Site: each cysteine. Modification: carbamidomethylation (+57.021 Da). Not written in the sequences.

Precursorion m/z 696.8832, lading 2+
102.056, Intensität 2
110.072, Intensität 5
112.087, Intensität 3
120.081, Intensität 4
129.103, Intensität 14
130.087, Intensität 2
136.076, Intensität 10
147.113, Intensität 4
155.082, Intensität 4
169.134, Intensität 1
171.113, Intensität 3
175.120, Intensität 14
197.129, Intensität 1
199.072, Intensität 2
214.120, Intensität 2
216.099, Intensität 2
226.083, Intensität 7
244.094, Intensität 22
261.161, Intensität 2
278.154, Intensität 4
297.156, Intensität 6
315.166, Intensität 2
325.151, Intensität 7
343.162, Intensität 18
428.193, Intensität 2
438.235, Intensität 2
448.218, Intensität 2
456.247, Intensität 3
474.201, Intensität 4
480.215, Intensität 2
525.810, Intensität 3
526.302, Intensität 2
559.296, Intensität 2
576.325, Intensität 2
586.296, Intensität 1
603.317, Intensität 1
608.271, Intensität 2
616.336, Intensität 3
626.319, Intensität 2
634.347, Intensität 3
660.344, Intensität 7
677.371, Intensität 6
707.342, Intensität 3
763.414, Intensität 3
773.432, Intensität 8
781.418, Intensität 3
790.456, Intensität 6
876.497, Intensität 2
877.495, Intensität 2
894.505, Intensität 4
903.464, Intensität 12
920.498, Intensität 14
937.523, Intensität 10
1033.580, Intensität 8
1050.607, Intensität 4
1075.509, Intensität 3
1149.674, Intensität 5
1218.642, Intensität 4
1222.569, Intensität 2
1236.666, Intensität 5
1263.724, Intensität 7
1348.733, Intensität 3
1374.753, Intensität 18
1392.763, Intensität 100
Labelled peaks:
y1 +R: 175.120
y5: 576.325
y6 +T: 677.371
y7 +L: 790.456
y8 +F: 937.523
y9 +L: 1050.607
y9^2: 525.810
y10 +V: 1149.674
y11 +N: 1263.724
b2 +EN: 244.094
b3 +V: 343.162
b4 +L: 456.247
b5 +F: 603.317
b11: 1218.642
y5-NH3: 559.296
y6-NH3: 660.344
y7-NH3: 773.432
y8-NH3: 920.498
y9-NH3: 1033.580
b2-H2O: 226.083
b3-H2O: 325.151
b4-H2O: 438.235
b5-NH3: 586.296
a1: 102.056
a2: 216.099
a3: 315.166
prec: 1392.763
internal NV: 214.120
internal LF: 261.161
R-NH3 immonium: 112.087
F immonium: 120.081
Sequence: ENVLFLTSGTRR
Confidence: near certain, 99%
Theoretical neutral mass: 1391.7521 Da; Share of listed intensity explained: 67%; Bond coverage: 8 of 11; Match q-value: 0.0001; Species: Homo sapiens

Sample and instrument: The sample derives from Homo sapiens. Sample details: strain: MCF7; material: whole cell lysate; extract: affinity pull-down on immobilised UNC0965 (biotinylated UNC0638). The digest was prepared with trypsin. Measurements were performed with Q Exactive as the instrument. These are deconvoluted peaks, so an ion of higher charge, the precursor included, can appear at its 1+ m/z.